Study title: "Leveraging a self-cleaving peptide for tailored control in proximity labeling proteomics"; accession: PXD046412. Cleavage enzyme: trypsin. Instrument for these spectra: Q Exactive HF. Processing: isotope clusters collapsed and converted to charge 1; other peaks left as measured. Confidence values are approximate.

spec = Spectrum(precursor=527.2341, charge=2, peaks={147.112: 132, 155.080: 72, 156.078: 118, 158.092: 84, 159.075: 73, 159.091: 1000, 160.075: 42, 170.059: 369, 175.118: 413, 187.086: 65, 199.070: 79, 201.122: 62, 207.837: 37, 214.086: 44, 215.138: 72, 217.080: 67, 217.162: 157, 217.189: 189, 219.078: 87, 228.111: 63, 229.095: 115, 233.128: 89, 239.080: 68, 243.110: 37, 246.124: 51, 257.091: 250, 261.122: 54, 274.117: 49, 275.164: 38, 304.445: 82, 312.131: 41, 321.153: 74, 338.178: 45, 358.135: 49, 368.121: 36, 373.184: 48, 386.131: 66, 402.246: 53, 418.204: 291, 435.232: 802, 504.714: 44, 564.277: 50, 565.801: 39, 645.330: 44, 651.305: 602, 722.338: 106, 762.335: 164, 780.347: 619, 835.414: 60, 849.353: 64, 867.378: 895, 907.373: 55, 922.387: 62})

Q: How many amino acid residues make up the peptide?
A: Residue count: 8.

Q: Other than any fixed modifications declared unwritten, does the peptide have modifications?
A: Modifications to report: none.

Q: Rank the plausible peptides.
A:
* WSESEPYR, probability 0.99

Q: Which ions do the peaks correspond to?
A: y1-NH3 = 158.09, W immonium = 159.09, y1 = 175.12, int. SE-H2O = 199.07, int. SE = 217.08, int. PY-CO = 233.13, a2 = 246.12, int. PY = 261.12, b2 = 274.12, y2-NH3 = 321.15, y2 = 338.18, y3-NH3 = 418.20, y3 = 435.23, y4 = 564.28, y5 = 651.31, y6-H2O = 762.34, y6 = 780.35, y7 = 867.38